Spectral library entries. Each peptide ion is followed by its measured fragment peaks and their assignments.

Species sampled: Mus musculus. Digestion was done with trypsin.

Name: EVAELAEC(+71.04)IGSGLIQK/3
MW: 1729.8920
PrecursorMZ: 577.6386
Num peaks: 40
102.055 17 a(1)
110.072 12
120.081 22
129.102 20 y(1)-H2O
130.032 19
130.087 8 y(1)-NH3
136.076 14
147.059 43
147.113 15 y(1)
157.133 8 int LA-CO
159.091 12
183.113 14
185.128 9 int LA
201.087 33 int AE
201.122 21 a(2)
229.118 10 b(2)
257.160 10 y(2)-H2O
258.144 21 y(2)-NH3
260.141 10
275.171 18 y(2)
282.145 10 b(3)-H2O
287.170 8
314.169 19 int AEL
315.166 17 int IGSG
383.193 10
388.254 17 y(3)
411.185 20 b(4)-H2O
428.249 9
429.194 9 b(4)
443.213 8 int ELAE
524.272 11 b(5)-H2O
542.283 12 b(5)
558.362 13 y(5)
595.306 11
613.319 12 b(6)
644.316 8
645.395 17 y(6)
702.413 100 y(7)
815.499 19 y(8)
989.543 8 y(9)
Posterior probability: 90%